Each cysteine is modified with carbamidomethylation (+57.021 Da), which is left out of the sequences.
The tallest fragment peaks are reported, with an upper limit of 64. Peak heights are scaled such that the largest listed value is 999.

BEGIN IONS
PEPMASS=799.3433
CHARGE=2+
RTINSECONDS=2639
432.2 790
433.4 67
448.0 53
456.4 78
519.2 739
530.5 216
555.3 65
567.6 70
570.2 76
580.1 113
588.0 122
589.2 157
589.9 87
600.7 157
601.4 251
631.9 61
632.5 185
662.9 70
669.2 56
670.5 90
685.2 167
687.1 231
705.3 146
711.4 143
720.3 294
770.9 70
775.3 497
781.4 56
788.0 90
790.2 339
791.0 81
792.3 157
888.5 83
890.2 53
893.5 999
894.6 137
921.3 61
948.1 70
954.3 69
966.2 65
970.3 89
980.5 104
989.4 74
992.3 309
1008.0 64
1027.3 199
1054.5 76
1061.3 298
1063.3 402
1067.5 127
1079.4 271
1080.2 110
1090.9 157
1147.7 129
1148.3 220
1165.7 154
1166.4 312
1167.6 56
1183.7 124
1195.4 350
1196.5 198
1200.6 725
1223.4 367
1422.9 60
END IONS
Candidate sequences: {"SAN[Deamidated]TCAVTCLSPCR": "95%"}
Formula: C61H104N20O24S3; Calculated monoisotopic mass: 1596.6694 Da; Mass error: +1.6 ppm; Explained intensity: 56%; Cleavages seen: 10 of 13; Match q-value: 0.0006; Protein: Spider venom protein (NPIL_275751, A0A8X6U5C5); Protein positions: 555-568; Taxon: Nephila pilipes; Observed mass: 1596.672 Da; Order not fixed by the main ion series: S1-A2, P12-R14
Peaks accounted for: y3 = 432.2, y4 = 519.2, y6 = 792.3, y7 = 893.5, y8 = 992.3, y9 = 1063.3, y10 = 1223.4, y11++ = 662.9, y12++ = 720.3, b7 = 705.3, b9 = 966.2, b10 = 1079.4, b11 = 1166.4, y12-H2O++ = 711.4, b6-H2O = 588.0, b6-NH3 = 589.2, b7-H2O = 687.1, b9-H2O = 948.1, b10-H2O = 1061.3, b11-H2O = 1148.3, prec-H2O++ = 790.2, y3 iso1 = 433.4, y7 iso1 = 894.6, b10 iso1 = 1080.2, b11 iso1 = 1167.6

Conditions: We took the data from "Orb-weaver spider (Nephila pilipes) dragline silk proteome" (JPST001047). Taxon: Nephila pilipes. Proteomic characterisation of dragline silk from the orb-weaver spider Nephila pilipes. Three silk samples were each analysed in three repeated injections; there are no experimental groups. The sample: material: dragline silk. Proteolysis: trypsin. Instrument = LTQ Orbitrap. Low-resolution MS/MS; allow 0.5 m/z on fragment masses.